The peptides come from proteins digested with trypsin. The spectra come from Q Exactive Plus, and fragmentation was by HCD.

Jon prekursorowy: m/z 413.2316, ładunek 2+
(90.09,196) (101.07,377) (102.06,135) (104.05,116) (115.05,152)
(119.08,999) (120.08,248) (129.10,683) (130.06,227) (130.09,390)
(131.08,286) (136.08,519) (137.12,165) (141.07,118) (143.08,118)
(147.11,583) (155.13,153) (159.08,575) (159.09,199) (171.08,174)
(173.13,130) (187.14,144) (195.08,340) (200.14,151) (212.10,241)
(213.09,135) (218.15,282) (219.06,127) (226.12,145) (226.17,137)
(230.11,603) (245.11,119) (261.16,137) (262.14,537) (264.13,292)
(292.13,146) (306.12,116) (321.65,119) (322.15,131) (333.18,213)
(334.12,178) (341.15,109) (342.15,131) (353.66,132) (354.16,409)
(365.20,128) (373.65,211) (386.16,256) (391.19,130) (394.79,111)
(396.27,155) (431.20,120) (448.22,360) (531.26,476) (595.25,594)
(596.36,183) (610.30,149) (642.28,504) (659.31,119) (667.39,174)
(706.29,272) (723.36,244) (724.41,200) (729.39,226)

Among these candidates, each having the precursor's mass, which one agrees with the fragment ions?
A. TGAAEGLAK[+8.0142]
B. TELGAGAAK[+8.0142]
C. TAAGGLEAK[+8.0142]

Candidate A, TGAAEGLAK[+8.0142].

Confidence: 99%
Interpreted peaks:
* 155.13 = y1
* 226.17 = y2
* 396.27 = y4
* 667.39 = y7
* 724.41 = y8
* 159.08 = b2
* 230.11 = b3
* 137.12 = y1-H2O
* 141.07 = b2-H2O
* 212.10 = b3-H2O
* 131.08 = a2
* 102.06 = imm. E